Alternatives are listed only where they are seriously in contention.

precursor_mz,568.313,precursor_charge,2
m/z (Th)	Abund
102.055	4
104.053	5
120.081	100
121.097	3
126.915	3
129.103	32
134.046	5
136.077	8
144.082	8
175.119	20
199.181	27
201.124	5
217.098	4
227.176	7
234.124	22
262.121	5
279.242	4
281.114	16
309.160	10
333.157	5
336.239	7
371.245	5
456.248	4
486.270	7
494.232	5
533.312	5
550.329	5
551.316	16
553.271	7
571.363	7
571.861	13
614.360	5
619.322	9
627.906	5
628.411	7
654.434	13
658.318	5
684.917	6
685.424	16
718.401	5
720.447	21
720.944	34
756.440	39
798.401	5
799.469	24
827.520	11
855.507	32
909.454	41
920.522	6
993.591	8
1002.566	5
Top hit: LIFRPEVFD (prob. 0.95)
Theoretical neutral mass: 1134.6073 Da; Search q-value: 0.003; Cleavage: one end was not made by the enzyme
Ion assignments: 134.046 y1 | 281.114 y2 | 909.454 y7 | 227.176 b2 | 756.440 b6 | 855.507 b7 | 1002.566 b8 | 199.181 a2 | 827.520 a7 | 102.055 E immonium | 120.081 F immonium

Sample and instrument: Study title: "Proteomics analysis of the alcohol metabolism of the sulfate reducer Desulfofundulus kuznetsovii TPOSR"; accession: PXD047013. Derived from Desulfofundulus sp. TPOSR. Sample conditions: strain: TPOSR (DSM 110707); genome: GCF_011393055.1; material: cells; treatment: lactate (20 mM) as electron donor; time: mid-exponential phase. Proteolytic enzyme: trypsin. Acquisition: HCD on Orbitrap Exploris 480.